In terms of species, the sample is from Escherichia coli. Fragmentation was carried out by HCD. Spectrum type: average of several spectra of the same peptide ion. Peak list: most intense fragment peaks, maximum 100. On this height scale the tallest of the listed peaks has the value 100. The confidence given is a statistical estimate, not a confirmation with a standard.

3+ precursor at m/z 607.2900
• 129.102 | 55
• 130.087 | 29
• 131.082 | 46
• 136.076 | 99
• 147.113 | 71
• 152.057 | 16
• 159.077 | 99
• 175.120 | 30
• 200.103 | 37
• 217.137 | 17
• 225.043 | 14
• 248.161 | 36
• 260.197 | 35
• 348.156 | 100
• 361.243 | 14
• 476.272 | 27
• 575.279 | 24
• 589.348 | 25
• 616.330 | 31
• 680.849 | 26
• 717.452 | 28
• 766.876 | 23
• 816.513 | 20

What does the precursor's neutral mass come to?
Taking the proton mass 1.00728 off the m/z and then multiplying by 3 gives 1818.848 Da.

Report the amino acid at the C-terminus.
K = lysine.

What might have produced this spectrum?
TGEGDGDDEQVKIDLTK
P(correct): 0.99

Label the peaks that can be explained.
129.102 y1-H2O | 130.087 y1-NH3 | 131.082 a2 | 147.113 y1 | 159.077 b2 | 248.161 y2 | 361.243 y3 | 476.272 y4 | 589.348 y5 | 680.849 y12²⁺ | 717.452 y6 | 766.876 y14²⁺ | 816.513 y7

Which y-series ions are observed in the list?
y1, y2, y3, y4, y5, y6, y7, y12 and y14.

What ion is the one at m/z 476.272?
At m/z 476.272: y4, corresponding to the last 4 residues (DLTK), charge 1+.

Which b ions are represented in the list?
b2.